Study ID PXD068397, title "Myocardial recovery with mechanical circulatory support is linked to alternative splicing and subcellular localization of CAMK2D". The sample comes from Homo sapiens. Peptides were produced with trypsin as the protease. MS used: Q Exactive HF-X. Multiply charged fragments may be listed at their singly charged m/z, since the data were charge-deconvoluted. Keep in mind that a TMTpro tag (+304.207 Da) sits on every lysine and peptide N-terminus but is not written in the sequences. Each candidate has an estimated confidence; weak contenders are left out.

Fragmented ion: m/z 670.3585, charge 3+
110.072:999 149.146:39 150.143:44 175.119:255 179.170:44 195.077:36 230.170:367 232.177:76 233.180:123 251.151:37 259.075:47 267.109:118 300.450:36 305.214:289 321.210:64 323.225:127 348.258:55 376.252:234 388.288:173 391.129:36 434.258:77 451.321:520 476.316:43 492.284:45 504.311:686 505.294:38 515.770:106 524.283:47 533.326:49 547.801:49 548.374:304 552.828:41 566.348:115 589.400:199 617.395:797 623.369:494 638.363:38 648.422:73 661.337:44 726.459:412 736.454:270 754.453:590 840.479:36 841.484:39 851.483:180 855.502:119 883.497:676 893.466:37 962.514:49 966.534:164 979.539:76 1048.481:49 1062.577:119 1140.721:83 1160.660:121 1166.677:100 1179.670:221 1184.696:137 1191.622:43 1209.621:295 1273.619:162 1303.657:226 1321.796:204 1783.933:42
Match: AQIHEM[Oxidation]QDLGDK, very high
Modifications: oxidation on M6
Chemical formula: C73[13C]14H143N19[15N]4O28S
Error: -0.4 ppm
Cleavages seen: 11 of 11
Protein match: Lon protease homolog, mitochondrial (LONP1, P36776)
Location: 192-203
Organism: Homo sapiens
Specificity: one end was not made by the enzyme
Residues whose order the peaks leave open: none
Fragment annotation: 451.321 [y1]; 566.348 [y2]; 623.369 [y3]; 736.454 [y4]; 851.483 [y5]; 979.539 [y6]; 376.252 [b1]; 504.311 [b2]; 617.395 [b3]; 754.453 [b4]; 883.497 [b5]; 515.770 [b6++]; 1273.619 [b8]; 962.514 [y6-NH3]; 1062.577 [y7-CH4SO]; 1191.622 [y8-CH4SO]; 966.534 [b6-CH4SO]; 1209.621 [b8-CH4SO]; 348.258 [a1]; 476.316 [a2]; 589.400 [a3]; 726.459 [a4]; 855.502 [a5]; 251.151 [IH internal]; 267.109 [HE internal]; 391.129 [M[Oxidation]QD internal]; 110.072 [imm. H]; 305.214 [tag ion]